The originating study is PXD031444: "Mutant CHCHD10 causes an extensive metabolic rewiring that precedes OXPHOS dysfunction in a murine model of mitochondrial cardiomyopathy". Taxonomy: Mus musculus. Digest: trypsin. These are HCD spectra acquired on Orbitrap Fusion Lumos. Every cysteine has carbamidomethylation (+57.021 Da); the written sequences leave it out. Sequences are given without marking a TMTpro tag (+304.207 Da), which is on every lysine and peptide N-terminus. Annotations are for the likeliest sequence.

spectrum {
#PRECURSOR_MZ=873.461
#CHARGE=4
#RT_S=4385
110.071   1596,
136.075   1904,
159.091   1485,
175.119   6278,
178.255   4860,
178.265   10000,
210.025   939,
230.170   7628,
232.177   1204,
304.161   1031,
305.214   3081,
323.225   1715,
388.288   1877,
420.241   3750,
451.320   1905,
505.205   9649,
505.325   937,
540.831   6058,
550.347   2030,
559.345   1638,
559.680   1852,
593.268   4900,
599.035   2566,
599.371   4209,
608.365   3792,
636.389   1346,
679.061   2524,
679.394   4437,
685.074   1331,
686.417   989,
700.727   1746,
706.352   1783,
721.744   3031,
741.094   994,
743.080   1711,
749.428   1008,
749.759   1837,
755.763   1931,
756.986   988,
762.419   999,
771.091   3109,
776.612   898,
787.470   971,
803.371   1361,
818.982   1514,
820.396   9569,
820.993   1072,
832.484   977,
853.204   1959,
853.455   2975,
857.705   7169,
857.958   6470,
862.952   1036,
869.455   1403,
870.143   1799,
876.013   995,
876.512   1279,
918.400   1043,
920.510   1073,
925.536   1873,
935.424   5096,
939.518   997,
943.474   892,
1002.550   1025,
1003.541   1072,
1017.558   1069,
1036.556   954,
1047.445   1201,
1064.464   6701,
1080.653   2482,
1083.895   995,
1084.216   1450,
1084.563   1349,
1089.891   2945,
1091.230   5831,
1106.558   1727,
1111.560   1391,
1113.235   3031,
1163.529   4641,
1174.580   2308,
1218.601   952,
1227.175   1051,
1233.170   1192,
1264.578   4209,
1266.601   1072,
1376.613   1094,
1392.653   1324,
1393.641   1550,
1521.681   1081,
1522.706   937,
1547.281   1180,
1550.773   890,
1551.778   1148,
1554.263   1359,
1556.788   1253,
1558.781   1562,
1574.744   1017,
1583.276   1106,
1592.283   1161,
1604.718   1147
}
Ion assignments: 175.119: y1, 304.161: y2, 593.268: y4, 706.352: y5, 820.396: y6, 935.424: y7, 1064.464: y8, 1163.529: y9, 1264.578: y10, 1521.681: y12, 420.241: b1, 1080.653: b4, 540.831: b4(2+), 756.986: b5(2+), 559.345: b6(3+), 608.365: b7(3+), 743.080: b10(3+), 505.205: y3-NH3, 803.371: y6-NH3, 918.400: y7-NH3, 1047.445: y8-NH3, 1604.718: y13-CH4SO, 136.075: immonium Y, 159.091: immonium W, 305.214: intact tag, 559.680: b6(3+) M+1
Candidate: DKLDKYFM(ox)EQTVEDNLAW(diox)ER
Confidence: 90%
Modifications: oxidation on M8 and dioxidation on W18; Molecular formula: C136[13C]21H243N31[15N]6O49S; Bonds covered: 15 of 19; Neutral mass: 3489.815 Da; Order not shown by the fragments: K2-D4, E9-Q10, A17-W18